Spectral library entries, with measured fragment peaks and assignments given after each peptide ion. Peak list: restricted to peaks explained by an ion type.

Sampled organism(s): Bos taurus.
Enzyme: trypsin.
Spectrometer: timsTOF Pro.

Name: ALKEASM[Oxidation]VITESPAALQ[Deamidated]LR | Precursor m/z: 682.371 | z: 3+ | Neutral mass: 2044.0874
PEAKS
231.099|5 [internal TE]
288.204|3 [y2]
374.192|3 [b7^2+]
385.236|23 [y7^2+]
400.223|3 [y3-NH3]
417.243|4 [y3]
419.735|2 [y8-H2O^2+]
423.719|8 [b8^2+]
428.747|6 [y8^2+]
513.304|2 [b5]
521.783|11 [b10-H2O^2+]
530.332|14 [y4]
530.789|16 [b10^2+]
543.794|9 [y10^2+]
582.318|4 [b6-H2O]
586.301|14 [b11-H2O^2+]
600.330|3 [b6]
601.366|9 [y5]
629.827|2 [b12-H2O^2+]
630.333|3 [b12-H2O^2+ iso1]
638.823|10 [b12^2+]
672.404|6 [y6]
676.697|3 [precursor-NH3^3+]
677.035|7 [precursor-NH3^3+ iso1]
729.348|2 [b7-H2O]
747.368|22 [b7]
749.383|3 [b15-H2O^2+]
758.382|3 [b15^2+]
769.455|100 [y7]
846.439|37 [b8]
856.487|24 [y8]
959.522|11 [b9]
985.529|14 [y9]
1086.574|31 [y10]
1199.659|6 [y11]
//
Est. probability: 98%

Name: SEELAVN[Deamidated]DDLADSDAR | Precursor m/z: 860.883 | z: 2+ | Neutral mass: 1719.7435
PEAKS
318.135|5 [a3]
328.118|8 [b3-H2O]
346.126|51 [b3]
448.220|6 [y4]
459.211|53 [b4]
512.239|11 [b5-H2O]
530.247|100 [b5]
563.243|15 [y5]
629.313|60 [b6]
634.278|44 [y6]
688.325|18 [y13^2+]
744.336|8 [b7]
747.364|5 [y7]
752.848|6 [y14^2+]
753.346|8 [y14^2+ iso1]
845.355|7 [y8-NH3]
851.881|6 [precursor-H2O^2+]
852.372|10 [precursor-NH3^2+]
977.428|15 [y9]
1087.475|14 [b10]
1092.446|66 [y10]
1191.515|28 [y11]
1360.556|6 [b13]
//
Est. probability: 98%

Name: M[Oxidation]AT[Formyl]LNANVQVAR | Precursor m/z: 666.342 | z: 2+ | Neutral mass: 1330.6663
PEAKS
219.083|9 [b2]
345.223|12 [y3]
348.127|48 [b3]
461.203|10 [b4]
473.281|61 [y4]
572.351|9 [y5]
575.249|9 [b5]
592.826|11 [y11^2+]
634.342|94 [precursor-CH4SO^2+]
646.292|18 [b6]
657.333|30 [precursor-H2O^2+]
657.826|62 [precursor-NH3^2+]
686.391|42 [y6]
757.428|83 [y7]
859.391|10 [b8]
871.470|100 [y8]
984.550|13 [y9]
1113.600|50 [y10]
//
Est. probability: 90%